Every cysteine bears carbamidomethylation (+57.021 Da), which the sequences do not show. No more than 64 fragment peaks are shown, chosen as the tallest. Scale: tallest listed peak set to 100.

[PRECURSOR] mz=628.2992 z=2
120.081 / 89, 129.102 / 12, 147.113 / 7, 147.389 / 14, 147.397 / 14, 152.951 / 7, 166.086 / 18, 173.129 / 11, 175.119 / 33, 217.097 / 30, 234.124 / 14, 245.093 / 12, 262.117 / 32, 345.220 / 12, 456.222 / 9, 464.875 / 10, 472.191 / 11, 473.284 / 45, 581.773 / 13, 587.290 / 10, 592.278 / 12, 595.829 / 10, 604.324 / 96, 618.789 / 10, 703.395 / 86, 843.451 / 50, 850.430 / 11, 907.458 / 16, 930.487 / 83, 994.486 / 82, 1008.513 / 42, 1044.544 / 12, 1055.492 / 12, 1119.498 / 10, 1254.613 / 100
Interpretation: FNSGM(+15.99)VMQAVR
Match confidence: 99%
Modified residues: oxidation on M5; Formula: C52H86N16O16S2; Bond coverage: 8 of 10; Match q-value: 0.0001; Measured neutral mass: 1254.584 Da; Residues whose order the peaks leave open: F1-N2, A9-V10
Assignments: y1 = 175.119, y3 = 345.220, y4 = 473.284, y5 = 604.324, y6 = 703.395, y7 = 850.430, y8 = 907.458, y9 = 994.486, b2 = 262.117, y5-NH3 = 587.290, y8-CH4SO = 843.451, y9-CH4SO = 930.487, b2-NH3 = 245.093, a2 = 234.124, imm. F = 120.081

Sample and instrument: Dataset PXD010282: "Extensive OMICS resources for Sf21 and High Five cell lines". Species in the dataset: Spodoptera frugiperda and Trichoplusia ni. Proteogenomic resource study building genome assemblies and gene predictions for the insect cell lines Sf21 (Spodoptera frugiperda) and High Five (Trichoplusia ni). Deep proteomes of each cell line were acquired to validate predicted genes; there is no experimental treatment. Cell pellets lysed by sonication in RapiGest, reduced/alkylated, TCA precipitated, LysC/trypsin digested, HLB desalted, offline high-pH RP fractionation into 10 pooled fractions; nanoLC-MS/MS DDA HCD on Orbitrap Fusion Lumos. The protein sample was treated with trypsin for digestion. Fragments with a clear isotope pattern were recalculated as singly charged ions.